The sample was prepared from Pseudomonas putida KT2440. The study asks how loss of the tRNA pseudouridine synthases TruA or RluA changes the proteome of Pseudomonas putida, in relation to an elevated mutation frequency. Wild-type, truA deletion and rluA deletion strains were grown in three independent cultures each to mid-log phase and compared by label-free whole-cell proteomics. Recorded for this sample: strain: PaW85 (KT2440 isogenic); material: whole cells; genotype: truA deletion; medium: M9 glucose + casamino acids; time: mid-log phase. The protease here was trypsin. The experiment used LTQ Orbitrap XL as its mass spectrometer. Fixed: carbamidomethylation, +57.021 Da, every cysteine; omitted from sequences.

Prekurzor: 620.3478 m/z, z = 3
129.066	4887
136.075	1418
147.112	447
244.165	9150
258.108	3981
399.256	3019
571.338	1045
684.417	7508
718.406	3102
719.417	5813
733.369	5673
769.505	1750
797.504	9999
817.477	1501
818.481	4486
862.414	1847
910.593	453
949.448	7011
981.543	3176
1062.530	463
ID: FRPGLLLLSEGDATLEK, probability 90%
Modifications: none
Molecular formula: C84H139N21O26
Calculated mass: 1858.0200 Da
Precursor error: +0.8 ppm
Backbone bonds with an ion: 7 of 16
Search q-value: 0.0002
Protein match: Glycosyl transferase, group 2 family protein (PP_1792, Q88LY4)
Position in protein: 280-296
Taxon: Pseudomonas putida
Observed mass: 1858.022 Da
Stretches of unproven order: F1-L5, G11-E16
Peak annotations: 147.112 -> y1, 399.256 -> b7++, 571.338 -> b5, 684.417 -> b6, 733.369 -> y7, 769.505 -> a7, 797.504 -> b7, 862.414 -> y8, 910.593 -> b8, 949.448 -> y9, 1062.530 -> y10